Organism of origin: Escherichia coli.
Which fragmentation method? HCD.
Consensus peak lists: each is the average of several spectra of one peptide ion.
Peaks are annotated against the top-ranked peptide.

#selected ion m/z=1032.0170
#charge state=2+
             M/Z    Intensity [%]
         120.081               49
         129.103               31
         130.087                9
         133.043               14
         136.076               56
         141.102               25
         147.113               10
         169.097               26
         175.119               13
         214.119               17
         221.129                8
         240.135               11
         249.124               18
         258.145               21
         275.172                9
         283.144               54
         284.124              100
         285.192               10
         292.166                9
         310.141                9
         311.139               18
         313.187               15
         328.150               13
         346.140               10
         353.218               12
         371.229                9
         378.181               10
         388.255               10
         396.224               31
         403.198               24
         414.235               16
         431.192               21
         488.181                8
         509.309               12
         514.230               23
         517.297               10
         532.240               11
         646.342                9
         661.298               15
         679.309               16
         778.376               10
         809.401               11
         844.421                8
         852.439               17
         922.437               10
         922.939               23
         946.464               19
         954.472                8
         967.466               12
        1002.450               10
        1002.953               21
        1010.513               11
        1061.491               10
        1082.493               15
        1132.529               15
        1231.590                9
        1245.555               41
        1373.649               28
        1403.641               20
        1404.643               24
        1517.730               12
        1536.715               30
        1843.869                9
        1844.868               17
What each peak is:
175.119	y1+ +R
852.439	y7+
967.466	y8+ +D
1082.493	y9+ +D
1245.555	y10+ +Y
1373.649	y11+ +K
1536.715	y12+ +Y
214.119	b2+ +[+43.0058]-IG
313.187	b3+ +V
414.235	b4+ +T
396.224	b4-H2O+
509.309	b5-H2O+
129.103	a1+
285.192	a3+
240.135	int(GVT-H2O)
258.145	int(GVT)
371.229	int(GVTI)
120.081	immonium F
136.076	immonium Y
Peptide matches:
1. [+43.0058]-IGVTIYKYDDNFMSVVR	firm, 99%
Chemical formula: C93H143N23O28S; Monoisotopic mass: 2062.0194 Da; Intensity explained: 37%; Bonds covered: 10 of 16; Protein match: D-galactose/methyl-galactoside binding periplasmic protein MglB (mglB, P0AEE5); Position in protein: 28-44; Residues the ladder does not order: I1-G2, N11-V16